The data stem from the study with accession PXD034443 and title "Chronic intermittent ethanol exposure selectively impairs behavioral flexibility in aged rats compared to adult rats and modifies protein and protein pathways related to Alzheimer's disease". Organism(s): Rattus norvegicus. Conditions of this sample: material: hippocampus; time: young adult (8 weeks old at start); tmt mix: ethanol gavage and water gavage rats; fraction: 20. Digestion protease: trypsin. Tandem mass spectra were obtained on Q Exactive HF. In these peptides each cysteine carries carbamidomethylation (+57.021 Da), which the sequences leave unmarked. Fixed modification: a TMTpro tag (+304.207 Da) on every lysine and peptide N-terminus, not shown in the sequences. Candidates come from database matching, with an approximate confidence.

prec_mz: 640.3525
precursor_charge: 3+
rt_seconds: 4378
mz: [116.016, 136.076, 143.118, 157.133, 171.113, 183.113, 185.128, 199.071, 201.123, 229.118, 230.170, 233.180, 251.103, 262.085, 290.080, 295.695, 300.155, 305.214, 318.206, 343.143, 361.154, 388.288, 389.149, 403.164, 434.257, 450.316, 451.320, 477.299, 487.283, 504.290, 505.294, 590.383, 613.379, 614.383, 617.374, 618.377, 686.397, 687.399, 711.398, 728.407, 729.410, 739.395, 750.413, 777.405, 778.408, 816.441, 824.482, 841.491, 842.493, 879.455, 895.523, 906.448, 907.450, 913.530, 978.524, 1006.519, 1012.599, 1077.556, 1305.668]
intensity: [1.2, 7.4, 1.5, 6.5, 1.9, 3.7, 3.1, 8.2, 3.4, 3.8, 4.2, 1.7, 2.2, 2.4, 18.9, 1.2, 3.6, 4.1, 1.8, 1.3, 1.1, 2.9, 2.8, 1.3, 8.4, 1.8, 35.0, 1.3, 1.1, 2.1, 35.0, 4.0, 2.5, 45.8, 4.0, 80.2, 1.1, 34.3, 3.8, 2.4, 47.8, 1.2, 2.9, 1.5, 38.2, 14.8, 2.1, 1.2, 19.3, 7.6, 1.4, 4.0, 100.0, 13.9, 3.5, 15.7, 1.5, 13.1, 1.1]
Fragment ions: 907.45 b5; 618.38 b3; 729.41 y3; 614.38 y2; 778.41 b4; 505.29 b2; 451.32 y1; 842.49 y4; 290.08 int CE; 1006.52 b6; 913.53 y5; 1077.56 b7; 434.26 b1; 879.46 a5; 136.08 Y immonium; 157.13 int AI-CO; 305.21 whole tag; 590.38 a3; 711.40 y3-H2O; 229.12 int EV; 300.16 int EVA; 978.52 a6; 201.12 int EV-CO; 185.13 int AI; 750.41 a4; 389.15 int CEV; 262.09 int CE-CO; 824.48 y4-H2O; 171.11 int VA; 143.12 int VA-CO; 1012.60 y6; 895.52 y5-H2O; 403.16 int ICE; 477.30 a2; 1305.67 b9; 487.28 b2-H2O
Top candidate: EAICEVALDYK - 0.99
Molecular formula: C73[13C]14H141N15[15N]4O26S
Calculated mass: 1918.0367 Da
Error: -0.5 ppm
Source protein: Spectrin beta chain (Sptbn1, A6JQC5)
Measured neutral mass: 1918.036 Da
Order not shown by the fragments: none